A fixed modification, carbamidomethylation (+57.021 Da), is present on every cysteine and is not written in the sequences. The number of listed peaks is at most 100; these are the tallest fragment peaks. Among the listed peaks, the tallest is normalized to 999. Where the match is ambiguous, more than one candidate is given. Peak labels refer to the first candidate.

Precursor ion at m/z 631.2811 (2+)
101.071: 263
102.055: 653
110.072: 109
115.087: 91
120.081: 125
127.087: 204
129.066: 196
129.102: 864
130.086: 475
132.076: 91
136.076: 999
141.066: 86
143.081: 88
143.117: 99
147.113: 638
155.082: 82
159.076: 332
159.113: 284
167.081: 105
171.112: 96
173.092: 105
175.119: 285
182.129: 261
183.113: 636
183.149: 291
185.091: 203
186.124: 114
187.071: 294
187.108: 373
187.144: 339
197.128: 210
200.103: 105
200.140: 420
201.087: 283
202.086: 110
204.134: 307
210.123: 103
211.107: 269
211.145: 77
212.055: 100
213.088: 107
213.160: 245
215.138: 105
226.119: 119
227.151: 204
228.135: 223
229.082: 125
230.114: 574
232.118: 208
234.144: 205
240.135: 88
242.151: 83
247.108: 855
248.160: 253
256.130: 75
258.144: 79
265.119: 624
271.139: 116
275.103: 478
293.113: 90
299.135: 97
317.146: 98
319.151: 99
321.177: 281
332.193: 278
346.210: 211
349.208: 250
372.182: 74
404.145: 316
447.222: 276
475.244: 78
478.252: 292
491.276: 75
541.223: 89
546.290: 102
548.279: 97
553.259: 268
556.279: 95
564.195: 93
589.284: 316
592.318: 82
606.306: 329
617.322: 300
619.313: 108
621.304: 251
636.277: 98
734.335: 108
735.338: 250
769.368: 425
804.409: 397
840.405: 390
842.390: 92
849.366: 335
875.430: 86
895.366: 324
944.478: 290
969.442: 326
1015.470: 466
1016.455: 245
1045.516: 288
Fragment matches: 101.071 -> Q immonium; 102.055 -> a1; 129.102 -> y1-H2O; 130.086 -> y1-NH3; 136.076 -> Y immonium; 147.113 -> y1; 248.160 -> y2; 265.119 -> a2; 275.103 -> b2-H2O; 293.113 -> b2; 349.208 -> y3; 404.145 -> b3-H2O; 478.252 -> y4; 589.284 -> y5-NH3; 606.306 -> y5; 769.368 -> y6; 840.405 -> y7; 969.442 -> y8
Candidates, best first:
  EYEAYQETTK	99%
Share of listed intensity explained: 33%
Protein: Uncharacterized protein (D9Q98_000921, A0A9D4TZ75)
Measured neutral mass: 1260.548 Da
Residues the ladder does not order: E1-Y2

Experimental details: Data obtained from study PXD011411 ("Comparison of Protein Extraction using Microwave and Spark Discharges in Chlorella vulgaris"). The sample originates from Chlorella vulgaris. Conditions of this sample: material: whole cells; treatment: spark discharge; extract: pellet; time: directly processed. The peptides result from digestion with trypsin. Precursors were fragmented using HCD; instrument: Q Exactive.